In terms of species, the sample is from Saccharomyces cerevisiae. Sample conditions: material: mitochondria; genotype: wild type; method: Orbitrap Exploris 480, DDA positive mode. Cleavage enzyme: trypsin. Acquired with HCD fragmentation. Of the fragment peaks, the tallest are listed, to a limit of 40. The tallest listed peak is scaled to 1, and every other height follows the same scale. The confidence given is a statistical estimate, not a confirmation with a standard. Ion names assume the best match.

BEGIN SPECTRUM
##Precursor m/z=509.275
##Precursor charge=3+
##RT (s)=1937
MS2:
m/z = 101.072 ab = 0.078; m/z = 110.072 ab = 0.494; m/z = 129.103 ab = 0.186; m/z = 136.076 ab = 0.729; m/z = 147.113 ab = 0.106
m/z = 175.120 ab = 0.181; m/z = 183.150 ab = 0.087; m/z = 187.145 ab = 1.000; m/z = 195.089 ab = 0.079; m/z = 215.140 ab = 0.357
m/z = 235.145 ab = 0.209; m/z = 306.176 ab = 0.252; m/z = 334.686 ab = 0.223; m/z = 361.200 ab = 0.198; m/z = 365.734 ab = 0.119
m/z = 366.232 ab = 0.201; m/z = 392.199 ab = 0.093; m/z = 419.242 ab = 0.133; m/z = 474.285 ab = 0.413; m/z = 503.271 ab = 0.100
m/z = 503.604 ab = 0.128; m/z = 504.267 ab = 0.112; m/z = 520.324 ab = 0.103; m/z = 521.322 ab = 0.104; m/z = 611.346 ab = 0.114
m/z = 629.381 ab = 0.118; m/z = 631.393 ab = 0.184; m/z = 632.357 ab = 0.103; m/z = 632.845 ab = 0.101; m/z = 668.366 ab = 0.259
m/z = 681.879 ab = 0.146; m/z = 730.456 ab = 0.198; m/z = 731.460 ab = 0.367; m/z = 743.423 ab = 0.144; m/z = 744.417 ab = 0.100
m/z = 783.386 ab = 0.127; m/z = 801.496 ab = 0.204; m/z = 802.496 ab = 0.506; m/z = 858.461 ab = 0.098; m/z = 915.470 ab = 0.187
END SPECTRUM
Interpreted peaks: {"y1 +R": 175.120, "y2 +W": 361.200, "y3 +L": 474.285, "y4 +H": 611.346, "y4^2+": 306.176, "y5 +G": 668.366, "y5^2+": 334.686, "y6^2+ +N(deam)": 392.199, "y11^2+": 681.879, "b3 +YVR": 419.242, "b5 +PL": 629.381, "b6 +N": 743.423, "b8 +N(deam)G": 915.470, "a2": 235.145, "prec-18^3+": 503.271, "prec-17^3+": 503.604, "int GH": 195.089, "immonium H": 110.072, "immonium Y": 136.076}
Candidate peptides:
* YVRPLNN(deam)GHLWR (99%)
Molecular formula: C70H104N22O17
Calculated mass: 1524.7950 Da
Protein's organism: Saccharomyces cerevisiae
Observed mass: 1524.803 Da
Order taken from the database: V2-R3, P4-L5